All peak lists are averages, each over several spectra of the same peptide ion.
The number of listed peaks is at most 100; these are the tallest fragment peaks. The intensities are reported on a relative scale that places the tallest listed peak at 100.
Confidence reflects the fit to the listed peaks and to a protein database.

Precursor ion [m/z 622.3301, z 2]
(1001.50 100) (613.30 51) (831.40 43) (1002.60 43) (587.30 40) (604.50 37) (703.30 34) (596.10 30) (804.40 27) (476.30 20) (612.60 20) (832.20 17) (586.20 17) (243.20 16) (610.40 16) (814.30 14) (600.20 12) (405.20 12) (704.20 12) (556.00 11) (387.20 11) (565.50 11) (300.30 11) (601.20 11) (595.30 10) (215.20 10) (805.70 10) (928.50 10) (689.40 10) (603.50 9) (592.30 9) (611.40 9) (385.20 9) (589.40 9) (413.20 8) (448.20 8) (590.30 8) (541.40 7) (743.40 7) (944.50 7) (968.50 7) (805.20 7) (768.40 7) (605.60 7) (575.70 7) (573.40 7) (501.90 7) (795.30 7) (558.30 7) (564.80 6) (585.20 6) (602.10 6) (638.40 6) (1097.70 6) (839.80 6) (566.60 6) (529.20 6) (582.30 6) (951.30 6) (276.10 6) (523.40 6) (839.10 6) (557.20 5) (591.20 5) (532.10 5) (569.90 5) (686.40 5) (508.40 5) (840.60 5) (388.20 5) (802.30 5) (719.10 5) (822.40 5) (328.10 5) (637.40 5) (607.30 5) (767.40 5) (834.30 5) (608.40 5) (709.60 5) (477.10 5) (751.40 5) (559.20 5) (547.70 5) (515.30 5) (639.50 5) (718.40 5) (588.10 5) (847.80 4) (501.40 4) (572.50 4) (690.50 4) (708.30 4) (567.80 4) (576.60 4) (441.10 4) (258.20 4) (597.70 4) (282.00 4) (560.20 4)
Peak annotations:
276.10 y2
405.20 y3
476.30 y4
589.40 y5
703.30 y6
831.40 y7
944.50 y8
1001.50 y9
243.20 b2
300.30 b3
413.20 b4
541.40 b5
768.40 b7
968.50 b9
258.20 y2-H2O
387.20 y3-H2O
814.30 y7-NH3
637.40 b6-H2O
638.40 b6-NH3
751.40 b7-NH3
822.40 b8-NH3
215.20 a2
385.20 a4
613.30 precursor-H2O²⁺
477.10 y4+i
704.20 y6+i
1002.60 y9+i
Matches:
* IEGLQNLAEEK	confident, 99%
Calculated monoisotopic mass: 1242.6456 Da
Order not shown by the fragments: I1-E2, E10-K11

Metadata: Sampled organism(s): Schizosaccharomyces pombe. Fragmentation by CID. MS2 resolution: low (0.5 m/z tolerance).